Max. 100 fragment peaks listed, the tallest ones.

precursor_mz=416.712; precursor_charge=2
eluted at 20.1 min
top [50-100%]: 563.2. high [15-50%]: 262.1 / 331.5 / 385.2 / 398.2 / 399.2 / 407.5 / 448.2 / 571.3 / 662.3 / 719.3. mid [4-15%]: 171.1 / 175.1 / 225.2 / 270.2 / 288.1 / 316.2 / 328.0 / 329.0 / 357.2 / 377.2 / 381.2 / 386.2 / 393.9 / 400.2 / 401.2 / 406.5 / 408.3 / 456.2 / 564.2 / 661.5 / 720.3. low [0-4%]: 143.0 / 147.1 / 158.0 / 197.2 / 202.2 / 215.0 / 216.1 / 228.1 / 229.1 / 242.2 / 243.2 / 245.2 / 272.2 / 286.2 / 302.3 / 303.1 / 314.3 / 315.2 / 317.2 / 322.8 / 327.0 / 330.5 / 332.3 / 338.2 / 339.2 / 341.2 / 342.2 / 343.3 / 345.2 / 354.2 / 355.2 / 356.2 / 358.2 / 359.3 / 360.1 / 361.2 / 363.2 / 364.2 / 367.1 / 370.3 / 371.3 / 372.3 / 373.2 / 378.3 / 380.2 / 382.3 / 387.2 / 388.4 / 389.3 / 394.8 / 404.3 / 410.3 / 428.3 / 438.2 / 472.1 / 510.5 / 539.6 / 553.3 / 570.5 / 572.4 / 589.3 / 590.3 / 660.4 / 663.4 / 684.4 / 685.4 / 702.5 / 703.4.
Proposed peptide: LGVDADSR
Match probability: 0.99
Other possibilities: n/a
Chemical formula: C33H57N11O14
Monoisotopic mass: 831.4086 Da
Share of listed intensity explained: 61%
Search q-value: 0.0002
Source protein: Conditioned medium-induced protein 2 (cmi2, Q8X276)
Neutral mass: 831.409 Da
Stretches of unproven order: none
Labelled peaks: 175.1 is y1 +R; 262.1 is y2 +S; 377.2 is y3 +D; 448.2 is y4 +A; 563.2 is y5 +D; 662.3 is y6 +V; 331.5 is y6^2; 719.3 is y7 +G; 171.1 is b2 +LG; 270.2 is b3 +V; 385.2 is b4 +D; 456.2 is b5 +A; 571.3 is b6 +D; 367.1 is b4-H2O; 553.3 is b6-H2O; 143.0 is a2; 407.5 is parent-H2O^2; 378.3 is y3 13C; 564.2 is y5 13C; 572.4 is b6 13C; 663.4 is y6 13C; 720.3 is y7 13C

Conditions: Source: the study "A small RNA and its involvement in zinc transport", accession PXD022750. The sample under study is from Haloferax volcanii. Conditions of this sample: strain: H66; genotype: wild type; material: cells; extract: cytosolic fraction; medium: Hv-Ca medium with uracil; time: exponential phase (OD650 0.6-0.74). The proteins were cleaved with trypsin. Instrument and fragmentation method: LTQ Orbitrap Velos, CID. Fragment masses are of low resolution, good to about 0.5 m/z.